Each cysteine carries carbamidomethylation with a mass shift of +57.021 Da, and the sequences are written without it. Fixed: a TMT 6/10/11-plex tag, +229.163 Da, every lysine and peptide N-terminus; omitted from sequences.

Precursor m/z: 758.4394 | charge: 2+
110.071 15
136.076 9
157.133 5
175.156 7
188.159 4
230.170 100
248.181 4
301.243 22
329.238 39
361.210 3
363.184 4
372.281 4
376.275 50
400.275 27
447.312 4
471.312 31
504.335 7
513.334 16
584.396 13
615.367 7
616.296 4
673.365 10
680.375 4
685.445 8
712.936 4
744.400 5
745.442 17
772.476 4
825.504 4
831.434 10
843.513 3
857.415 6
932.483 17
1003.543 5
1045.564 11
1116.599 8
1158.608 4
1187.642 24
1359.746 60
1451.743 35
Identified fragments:
* 376.28 = y1 +K
* 513.33 = y2 +H
* 673.37 = y3 +C
* 744.40 = y4 +A
* 831.43 = y5 +S
* 932.48 = y6 +T
* 1045.56 = y7 +I
* 1116.60 = y8 +A
* 1187.64 = y9 +A
* 329.24 = b1 +V
* 400.28 = b2 +A
* 471.31 = b3 +A
* 584.40 = b4 +I
* 685.45 = b5 +T
* 772.48 = b6 +S
* 843.51 = b7 +A
* 1003.54 = b8 +C
* 825.50 = b7-H2O
* 301.24 = a1
* 372.28 = a2
* 110.07 = imm(H)
* 230.17 = cleaved tag
ID: VAAITSACHK
ID confidence: near certain, 99%
Also possible: nothing close
Modifications: only the fixed ones
Formula: C60[13C]8H116N16[15N]2O18S
Theoretical neutral mass: 1514.8645 Da
Mass error: -0.2 ppm
Cleavages seen: 9 of 9
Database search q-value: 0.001
Protein match: Protein S100-P (S100P, P25815)
Protein's organism: Homo sapiens
Specificity: one end was not made by the enzyme

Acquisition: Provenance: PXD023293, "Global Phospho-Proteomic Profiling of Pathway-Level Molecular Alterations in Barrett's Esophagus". Source species: Homo sapiens. Conditions of this sample: material: esophageal biopsy; multiplexed: Barrett's esophagus, paired adjacent normal and non-Barrett's control biopsies. The peptides result from digestion with trypsin. The mass spectrometer was Q Exactive HF-X. Multiply charged fragments may be listed at their singly charged m/z, since the data were charge-deconvoluted.